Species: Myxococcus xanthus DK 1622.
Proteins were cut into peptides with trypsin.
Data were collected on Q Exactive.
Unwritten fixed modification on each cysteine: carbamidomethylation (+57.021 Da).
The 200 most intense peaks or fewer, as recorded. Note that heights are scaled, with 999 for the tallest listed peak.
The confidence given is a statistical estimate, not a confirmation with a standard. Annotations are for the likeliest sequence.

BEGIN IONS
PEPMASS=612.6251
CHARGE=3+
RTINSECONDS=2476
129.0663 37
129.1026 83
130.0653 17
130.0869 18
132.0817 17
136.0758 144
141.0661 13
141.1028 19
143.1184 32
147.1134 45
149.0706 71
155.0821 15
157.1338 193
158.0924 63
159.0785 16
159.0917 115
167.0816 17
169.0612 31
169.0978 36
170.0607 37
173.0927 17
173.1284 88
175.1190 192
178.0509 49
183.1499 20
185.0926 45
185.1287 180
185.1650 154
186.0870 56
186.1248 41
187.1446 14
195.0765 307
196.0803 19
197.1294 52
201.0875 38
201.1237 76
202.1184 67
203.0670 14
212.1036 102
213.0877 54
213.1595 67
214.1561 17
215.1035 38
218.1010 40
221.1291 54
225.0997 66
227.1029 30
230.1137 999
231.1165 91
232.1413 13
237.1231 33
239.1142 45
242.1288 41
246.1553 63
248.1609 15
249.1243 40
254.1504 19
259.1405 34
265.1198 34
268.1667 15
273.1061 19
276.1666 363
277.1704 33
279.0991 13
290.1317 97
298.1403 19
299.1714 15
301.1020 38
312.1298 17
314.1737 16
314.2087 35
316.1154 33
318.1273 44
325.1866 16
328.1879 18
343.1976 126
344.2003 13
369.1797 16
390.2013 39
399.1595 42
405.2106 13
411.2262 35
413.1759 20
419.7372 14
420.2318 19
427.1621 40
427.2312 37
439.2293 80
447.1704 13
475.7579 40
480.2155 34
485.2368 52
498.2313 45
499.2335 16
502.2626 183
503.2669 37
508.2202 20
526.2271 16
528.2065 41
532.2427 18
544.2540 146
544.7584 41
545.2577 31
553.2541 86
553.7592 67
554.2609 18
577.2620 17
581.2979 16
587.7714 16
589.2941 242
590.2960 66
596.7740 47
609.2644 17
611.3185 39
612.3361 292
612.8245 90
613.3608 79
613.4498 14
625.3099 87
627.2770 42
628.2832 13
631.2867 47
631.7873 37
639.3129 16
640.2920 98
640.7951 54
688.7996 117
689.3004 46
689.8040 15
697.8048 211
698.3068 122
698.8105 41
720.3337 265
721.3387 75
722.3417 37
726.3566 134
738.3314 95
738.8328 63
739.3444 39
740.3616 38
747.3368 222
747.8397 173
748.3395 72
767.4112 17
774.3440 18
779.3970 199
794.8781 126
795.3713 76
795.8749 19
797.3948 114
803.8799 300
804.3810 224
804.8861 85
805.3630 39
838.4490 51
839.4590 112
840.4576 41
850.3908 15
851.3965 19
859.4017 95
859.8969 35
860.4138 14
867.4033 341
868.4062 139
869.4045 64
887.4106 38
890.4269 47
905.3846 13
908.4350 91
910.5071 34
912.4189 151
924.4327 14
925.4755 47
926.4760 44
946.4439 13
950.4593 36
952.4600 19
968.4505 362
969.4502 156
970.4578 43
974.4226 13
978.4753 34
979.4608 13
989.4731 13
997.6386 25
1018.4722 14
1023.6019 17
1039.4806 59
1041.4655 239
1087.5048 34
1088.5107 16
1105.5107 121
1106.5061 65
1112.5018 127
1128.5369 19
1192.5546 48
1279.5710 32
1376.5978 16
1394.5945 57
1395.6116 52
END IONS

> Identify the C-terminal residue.
Residue: arginine (R).

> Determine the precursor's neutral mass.
Using (m/z − 1.00728) × 3, the mass is 1834.853 Da.

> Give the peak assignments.
158.0924 -> y1-NH3 | 167.0816 -> int SP-H2O | 175.1190 -> y1 | 185.0926 -> int SP | 185.1650 -> int IV-CO | 202.1184 -> a2 | 203.0670 -> int DS | 212.1036 -> b2-H2O | 213.0877 -> b2-NH3 | 213.1595 -> int IV | 215.1035 -> int VD | 221.1291 -> int TF-CO | 225.0997 -> int SH | 227.1029 -> int PE | 230.1137 -> b2 | 231.1165 -> b2 M+1 | 239.1142 -> int HT | 249.1243 -> int TF | 259.1405 -> y2-NH3 | 276.1666 -> y2 | 277.1704 -> y2 M+1 | 312.1298 -> int SSH | 325.1866 -> b3-H2O | 328.1879 -> int IVD | 343.1976 -> b3 | 344.2003 -> b3 M+1 | 405.2106 -> y3 | 413.1759 -> int SSHT | 485.2368 -> b9++ | 502.2626 -> y4 | 503.2669 -> y4 M+1 | 544.2540 -> y9-H2O++ | 544.7584 -> y9-H2O++ M+1 | 545.2577 -> y9-H2O++ M+2 | 553.2541 -> y9++ | 553.7592 -> y9++ M+1 | 554.2609 -> y9++ M+2 | 587.7714 -> y10-H2O++ | 589.2941 -> y5 | 590.2960 -> y5 M+1 | 596.7740 -> y10++ | 631.2867 -> y11-H2O++ | 631.7873 -> y11-H2O++ M+1 | 640.2920 -> y11++ | 640.7951 -> y11++ M+1 | 688.7996 -> y12-H2O++ | 689.3004 -> y12-H2O++ M+1 | 689.8040 -> y12-H2O++ M+2 | 697.8048 -> y12++ | 698.3068 -> y12++ M+1 | 698.8105 -> y12++ M+2 | 720.3337 -> y6 | 721.3387 -> y6 M+1 | 722.3417 -> y6 M+2 | 738.3314 -> y13-H2O++ | 738.8328 -> y13-H2O++ M+1 | 747.3368 -> y13++ | 747.8397 -> y13++ M+1 | 748.3395 -> y13++ M+2 | 794.8781 -> y14-H2O++ | 803.8799 -> y14++ | 804.3810 -> y14++ M+1 | 804.8861 -> y14++ M+2 | 851.3965 -> b8-NH3 | 859.4017 -> y15-NH3++ | 859.8969 -> y15-NH3++ M+1 | 867.4033 -> y7 | 868.4062 -> y7 M+1 | 869.4045 -> y7 M+2 | 968.4505 -> y8 | 969.4502 -> y8 M+1 | 970.4578 -> y8 M+2 | 1087.5048 -> y9-H2O | 1088.5107 -> y9-H2O M+1 | 1105.5107 -> y9 | 1106.5061 -> y9 M+1 | 1279.5710 -> y11 | 1376.5978 -> y12-H2O | 1394.5945 -> y12

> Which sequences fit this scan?
#1 TQIVDSSHTFMSPETR - confident, 99%
Probably mixed in: LAEDATWYTR [z=2] - 185.1287 -> b2 | 314.1737 -> b3 | 439.2293 -> y3 | 625.3099 -> y4 | 726.3566 -> y5 | 797.3948 -> y6 | 912.4189 -> y7 | 1041.4655 -> y8 | 1112.5018 -> y9